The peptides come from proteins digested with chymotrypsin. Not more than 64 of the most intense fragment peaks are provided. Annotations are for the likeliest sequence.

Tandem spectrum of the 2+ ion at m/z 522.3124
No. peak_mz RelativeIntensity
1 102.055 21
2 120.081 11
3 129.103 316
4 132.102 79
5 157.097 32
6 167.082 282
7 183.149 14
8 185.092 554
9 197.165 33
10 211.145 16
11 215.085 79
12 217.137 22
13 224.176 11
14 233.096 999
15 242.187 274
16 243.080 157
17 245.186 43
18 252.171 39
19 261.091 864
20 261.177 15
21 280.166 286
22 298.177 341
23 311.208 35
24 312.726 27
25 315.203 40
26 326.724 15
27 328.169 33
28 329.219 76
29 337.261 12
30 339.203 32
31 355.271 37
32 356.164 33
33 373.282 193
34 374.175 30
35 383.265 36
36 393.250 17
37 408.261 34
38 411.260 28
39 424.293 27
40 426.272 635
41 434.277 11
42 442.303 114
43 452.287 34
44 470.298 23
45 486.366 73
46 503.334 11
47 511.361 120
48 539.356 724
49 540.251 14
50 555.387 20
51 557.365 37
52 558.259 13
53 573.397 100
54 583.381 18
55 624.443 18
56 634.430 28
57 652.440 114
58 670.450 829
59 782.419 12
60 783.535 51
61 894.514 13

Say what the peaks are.
132.102 (y1), 245.186 (y2), 373.282 (y3), 486.366 (y4), 573.397 (y5), 670.450 (y6), 783.535 (y7), 261.091 (b2), 374.175 (b3), 558.259 (b5), 355.271 (y3-H2O), 555.387 (y5-H2O), 652.440 (y6-H2O), 326.724 (y6-H2O++), 383.265 (y7-H2O++), 243.080 (b2-H2O), 356.164 (b3-H2O), 540.251 (b5-H2O), 782.419 (b7-NH3), 894.514 (b8-H2O), 102.055 (a1), 233.096 (a2), 157.097 (int. PS-CO), 167.082 (int. PS-H2O), 183.149 (int. IP-CO), 185.092 (int. PS), 211.145 (int. IP), 242.187 (int. LK), 280.166 (int. IPS-H2O), 298.177 (int. IPS), 311.208 (int. SLK-H2O), 329.219 (int. SLK), 411.260 (int. IPSL), 426.272 (int. PSLK), 442.303 (int. SLKI), 539.356 (int. PSLKI)

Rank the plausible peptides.
  EMIPSLKIL, 99%

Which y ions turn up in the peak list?
y1, y2, y3, y4, y5, y6 and y7.